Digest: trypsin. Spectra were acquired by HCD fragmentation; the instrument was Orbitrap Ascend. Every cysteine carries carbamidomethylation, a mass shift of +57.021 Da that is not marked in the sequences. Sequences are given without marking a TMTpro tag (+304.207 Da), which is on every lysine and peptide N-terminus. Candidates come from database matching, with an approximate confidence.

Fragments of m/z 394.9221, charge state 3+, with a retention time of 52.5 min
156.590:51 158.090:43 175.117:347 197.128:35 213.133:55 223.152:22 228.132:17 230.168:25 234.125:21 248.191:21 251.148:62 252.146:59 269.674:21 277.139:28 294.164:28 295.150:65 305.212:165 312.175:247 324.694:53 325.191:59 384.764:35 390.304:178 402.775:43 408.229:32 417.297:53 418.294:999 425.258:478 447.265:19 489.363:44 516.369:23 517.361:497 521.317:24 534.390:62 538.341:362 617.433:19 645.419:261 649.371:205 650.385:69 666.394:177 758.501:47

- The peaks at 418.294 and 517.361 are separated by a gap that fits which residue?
  Delta = 99.067; match: valine (V) (residue mass 99.068).

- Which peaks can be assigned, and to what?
  156.590 → y2²⁺
158.090 → y1-NH3
175.117 → y1
213.133 → y3²⁺
223.152 → internal-LH-CO
228.132 → internal-VQ
251.148 → internal-LH
269.674 → y4²⁺
294.164 → y2-H2O
295.150 → y2-NH3
305.212 → intact tag
312.175 → y2
325.191 → y5-NH3²⁺
390.304 → a1
408.229 → y3-NH3
418.294 → b1
425.258 → y3
489.363 → a2
517.361 → b2
521.317 → y4-NH3
538.341 → y4
645.419 → b3
649.371 → y5-NH3
666.394 → y5
758.501 → b4

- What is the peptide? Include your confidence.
  LVQILHR (confidence 99%)

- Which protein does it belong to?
  Rap1 GTPase-GDP dissociation stimulator 1 (RAP1GDS1, P52306, Homo sapiens), residues 534 to 540; it is shared, with other genes numbering 1.

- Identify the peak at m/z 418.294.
  The ion observed at m/z 418.294 is b1. It represents the first residue (L), charge 1+.